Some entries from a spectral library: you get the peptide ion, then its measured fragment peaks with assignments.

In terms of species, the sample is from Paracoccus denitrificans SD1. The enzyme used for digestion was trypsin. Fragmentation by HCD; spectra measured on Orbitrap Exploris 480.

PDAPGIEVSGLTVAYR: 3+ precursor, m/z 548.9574
120.081 436
129.066 71
129.102 384
130.086 65
136.076 311 imm. Y
143.118 173
147.113 224
171.113 146
171.149 196
175.119 469 y1+
185.165 61
196.144 281
197.129 283
199.108 67
199.181 68
213.087 75 b2+
219.113 73
224.138 61
226.155 133
227.103 633
244.166 942
262.150 127
284.125 161 b3+
338.182 139 y2+
340.189 139
357.251 73
374.192 238
397.206 240 internal PGIE
409.219 350 y3+
438.200 294 b5+
488.248 187
496.278 130 internal PGIEV
497.234 67
508.288 365 y4+
518.295 129
523.286 132 a6+
533.270 145 b6-H2O+
545.268 79
545.762 999
551.282 328 b6+
563.283 67
578.278 72
581.302 299
592.302 75
595.296 462
598.311 60
609.336 705 y5+
610.327 249
644.834 149
664.312 60
680.326 550 b7+
722.423 159 y6+
724.332 264
747.376 62
757.421 641
773.868 227
779.446 527 y7+
786.385 252
848.464 151 y8-H2O+
866.472 761 y8+
870.385 62
885.449 110
923.448 145 b10+
965.542 150 y9+
Confidence in the match: confident, 99%

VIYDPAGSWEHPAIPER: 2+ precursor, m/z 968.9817
136.076 111 imm. Y
160.748 27
160.859 26
169.098 45 internal PA
175.119 142 y1+
185.165 505 a2+
213.160 419 b2+
226.118 22 internal PAG
272.171 35
279.097 37 internal YD
284.124 22 internal DPA
313.150 35 internal PAGS
376.223 35 b3+
384.185 42 y3-NH3+
392.180 42 internal IYD
401.214 851 y3+
491.249 112 b4+
504.209 28
514.297 87 y4+
585.334 51 y5+
588.303 22 b5+
628.269 47 internal PAGSWE
639.813 68 y11++
659.341 26 b6+
675.331 55 y12++
682.388 748 y6+
714.852 68 y13-H2O++
723.725 15
723.859 999 y13++
737.336 36
743.296 27
765.328 126
781.374 136 y14++
781.874 143 y14++ M+1
803.385 42 b8+
819.445 293 y7+
853.898 23 y15-H2O++
862.903 178 y15++
919.450 35 y16++
919.950 47 y16++ M+1
933.422 26
948.489 128 y8+
989.476 22 b9+
1043.425 29
1046.498 94
1118.517 48 b10+
1134.571 133 y9+
1221.599 93 y10+
1227.578 70 a11+
1255.575 157 b11+
1272.604 32
1278.620 190 y11+
1324.604 27
1325.603 35
1349.665 81 y12+
1423.653 45 b13+
1424.679 48
1429.694 27 y13-NH3+
1446.713 576 y13+
1508.747 36 a14+
1536.745 174 b14+
1561.740 140 y14+
1724.810 125 y15+
1725.785 108
Confidence in the match: confident, 99%

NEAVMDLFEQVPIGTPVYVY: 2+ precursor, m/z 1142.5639
169.134 413 internal VP-CO
182.082 110 y1+
183.149 108 internal PI-CO
197.129 683 internal VP
211.144 91 internal PI
235.144 602
244.093 406 b2+
263.139 575 y2-H2O+
268.165 105 internal PIG
281.149 243 y2+
315.130 739 b3+
327.202 68
351.202 251
355.198 107 internal GTPV
360.192 999 internal PVY
369.214 466 internal PIGT
405.177 83 internal FEQ
414.198 529 b4+
417.177 72 internal AVMD
431.268 246
444.213 161 y3+
459.261 528 internal PVYV
500.254 99
504.243 80 internal FEQV
518.262 174 internal LFEQ
537.342 105
545.238 99 b5+
547.323 172
565.335 395 internal PIGTPV
599.319 164
617.330 267
636.266 77
640.334 810 y5+
642.321 72
660.265 292 b6+
700.404 136
710.388 300
728.406 274
732.359 104
741.385 70 y6+
745.358 78 a7+
755.337 123 b7-H2O+
756.325 219 b7-NH3+
764.327 108
773.350 396 b7+
799.486 71
809.457 266
827.468 486
863.398 204
903.383 143
920.417 318 b8+
990.530 160 y9-H2O+
1008.541 940 y9+
1032.439 99 b9-NH3+
1033.490 72
1049.461 273 b9+
1066.483 96
1107.621 88
1160.501 114 b10-NH3+
1177.519 423 b10+
1258.579 131 b11-H2O+
1259.569 214 b11-NH3+
1276.589 779 b11+
1644.804 83 b15+
Confidence in the match: confident, 99%